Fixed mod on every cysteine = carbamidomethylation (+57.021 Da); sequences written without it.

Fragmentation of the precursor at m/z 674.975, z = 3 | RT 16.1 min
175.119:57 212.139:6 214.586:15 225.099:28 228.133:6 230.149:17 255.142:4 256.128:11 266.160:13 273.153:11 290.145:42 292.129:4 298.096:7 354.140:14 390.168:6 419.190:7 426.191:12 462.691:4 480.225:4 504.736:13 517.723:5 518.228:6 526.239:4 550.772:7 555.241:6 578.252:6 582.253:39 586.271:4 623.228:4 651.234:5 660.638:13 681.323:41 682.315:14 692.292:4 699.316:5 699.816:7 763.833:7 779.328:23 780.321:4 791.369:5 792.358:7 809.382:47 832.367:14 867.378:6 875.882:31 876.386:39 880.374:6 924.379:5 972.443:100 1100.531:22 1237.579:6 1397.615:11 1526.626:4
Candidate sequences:
1) TK(+43.01)SHECHKYQVYEDR | moderate, 70%
2) (+43.01)-TKSHECHKYQVYEDR | very weak, 15%
Organism: Dreissena polymorpha | Precursor neutral mass: 2021.903 Da
Annotated peaks, taking the likeliest candidate: y1 = 175.119, y2 = 290.145, y3 = 419.190, y4 = 582.253, y5 = 681.323, y6 = 809.382, y7 = 972.443, y8 = 1100.531, y8²⁺ = 550.772, y9 = 1237.579, y10 = 1397.615, y10²⁺ = 699.316, y11²⁺ = 763.833, y12²⁺ = 832.367, y13²⁺ = 875.882, b2 = 273.153, b8²⁺ = 526.239, b13²⁺ = 867.378, y6-H2O = 791.369, y6-NH3 = 792.358, b2-H2O = 255.142, b2-NH3 = 256.128, b4-NH3 = 480.225, b8-NH3²⁺ = 517.723, int. SH = 225.099, int. QV = 228.133, int. HK = 266.160, int. YQ = 292.129, int. CH = 298.096, int. SHE = 354.140, int. CHK = 426.191, b8-NH3²⁺ isotope = 518.228, y10²⁺ isotope = 699.816, y13²⁺ isotope = 876.386

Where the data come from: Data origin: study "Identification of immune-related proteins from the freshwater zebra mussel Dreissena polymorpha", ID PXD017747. Sample species: Dreissena polymorpha. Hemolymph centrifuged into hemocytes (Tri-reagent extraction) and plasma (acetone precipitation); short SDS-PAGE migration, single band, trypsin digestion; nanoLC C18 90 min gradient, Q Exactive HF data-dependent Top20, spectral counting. Protein digestion was performed with trypsin. Instrument of acquisition: Q Exactive HF.